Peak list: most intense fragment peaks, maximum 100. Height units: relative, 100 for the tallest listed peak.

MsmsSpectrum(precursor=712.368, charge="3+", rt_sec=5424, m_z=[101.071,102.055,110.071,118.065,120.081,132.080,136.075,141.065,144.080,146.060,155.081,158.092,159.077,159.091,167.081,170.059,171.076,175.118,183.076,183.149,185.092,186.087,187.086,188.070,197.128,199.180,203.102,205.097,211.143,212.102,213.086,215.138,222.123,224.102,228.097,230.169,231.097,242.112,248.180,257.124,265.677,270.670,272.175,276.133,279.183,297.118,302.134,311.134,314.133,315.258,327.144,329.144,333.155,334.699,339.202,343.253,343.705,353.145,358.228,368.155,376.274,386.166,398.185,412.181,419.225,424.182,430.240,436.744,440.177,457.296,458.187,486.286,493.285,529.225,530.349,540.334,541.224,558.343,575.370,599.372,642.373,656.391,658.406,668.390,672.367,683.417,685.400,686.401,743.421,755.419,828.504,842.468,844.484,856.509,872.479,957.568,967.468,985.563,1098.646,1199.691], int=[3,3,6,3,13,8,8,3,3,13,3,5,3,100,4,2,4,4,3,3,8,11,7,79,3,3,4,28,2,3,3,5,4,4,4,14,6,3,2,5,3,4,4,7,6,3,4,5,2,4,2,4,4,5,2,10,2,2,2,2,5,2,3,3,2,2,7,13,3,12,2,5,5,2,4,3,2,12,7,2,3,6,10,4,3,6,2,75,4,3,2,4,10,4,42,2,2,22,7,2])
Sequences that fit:
1) [TMT6plex]-INTQWLLTSGTTEANAW 99%
Bond coverage: 10 of 16; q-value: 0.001; Observed mass: 2134.082 Da
Assignments: 101.071 = imm. Q, 102.055 = imm. E, 141.065 = int GT-H2O, 158.092 = int AN-CO, 159.077 = int GT, 159.091 = imm. W, 185.092 = int TT-H2O, 186.087 = int AN, 187.086 = y1-H2O+, 197.128 = int LT-H2O, 203.102 = int TT, 205.097 = y1+, 213.086 = int TE-H2O, 215.138 = int LT, 230.169 = tag ion, 231.097 = int TE, 257.124 = int ANA, 276.133 = y2+, 302.134 = int TEA, 315.258 = a1+, 343.253 = b1+, 386.166 = int EANA, 457.296 = b2+, 530.349 = a3+, 540.334 = b3-H2O+, 558.343 = b3+, 658.406 = a4+, 668.390 = b4-H2O+, 686.401 = b4+, 844.484 = a5+, 872.479 = b5+, 957.568 = a6+, 985.563 = b6+, 1098.646 = b7+, 1199.691 = b8+

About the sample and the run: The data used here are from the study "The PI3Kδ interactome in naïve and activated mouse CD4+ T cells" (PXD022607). organism=Mus musculus. Sample details: material: CD4+ T cell blasts; extract: streptavidin affinity purification; mixed: p110δ-AviTag vs control pull-down, unstimulated vs TCR-stimulated. Cleaved with trypsin. Acquired on Q Exactive Plus with HCD.